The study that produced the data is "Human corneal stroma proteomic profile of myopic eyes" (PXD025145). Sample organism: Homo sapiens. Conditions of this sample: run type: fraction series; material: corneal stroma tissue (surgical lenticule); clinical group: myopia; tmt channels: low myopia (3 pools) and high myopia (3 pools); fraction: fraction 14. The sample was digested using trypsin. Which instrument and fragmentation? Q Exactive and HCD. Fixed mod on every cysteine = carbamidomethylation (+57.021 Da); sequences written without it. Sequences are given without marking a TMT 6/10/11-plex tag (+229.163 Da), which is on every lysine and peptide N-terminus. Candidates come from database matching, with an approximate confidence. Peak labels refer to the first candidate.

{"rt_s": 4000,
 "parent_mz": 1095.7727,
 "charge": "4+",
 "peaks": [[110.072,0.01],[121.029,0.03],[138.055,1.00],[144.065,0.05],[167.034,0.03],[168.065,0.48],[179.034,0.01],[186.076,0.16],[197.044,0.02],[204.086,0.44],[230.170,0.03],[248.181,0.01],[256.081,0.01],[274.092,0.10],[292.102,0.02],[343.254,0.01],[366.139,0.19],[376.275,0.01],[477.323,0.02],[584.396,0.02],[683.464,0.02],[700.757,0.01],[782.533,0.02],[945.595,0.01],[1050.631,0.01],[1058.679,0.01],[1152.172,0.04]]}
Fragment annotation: {"y1+": 376.275, "y2+": 477.323, "b1+": 343.254, "b3+": 584.396, "b4+": 683.464, "b5+": 782.533, "b6+": 945.595, "b7+": 1058.679, "oxonium HexNAc fragment": 138.055, "oxonium HexNAc fragment": 144.065, "oxonium HexNAc-2H2O": 168.065, "oxonium HexNAc-H2O": 186.076, "oxonium HexNAc": 204.086, "oxonium NeuAc-H2O": 274.092, "oxonium NeuAc": 292.102, "oxonium HexHexNAc": 366.139, "Y0+++": 700.757, "Y0++": 1050.631, "Y1++": 1152.172, "Imm-H": 110.072, "cleaved tag": 230.170}
Possible identities:
- LLQVVYLHSNN[+2278.8092]ITK selected as M+1 90%
Mods: an N-glycan of composition HexNAc5Hex6NeuAc1 on N11 | Chemical formula: C178[13C]8H306N28[15N]2O88 | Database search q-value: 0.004 | Protein match: Biglycan (BGN, P21810) | Location: 301-314 | Observed mass: 4379.062 Da (M+1 peak)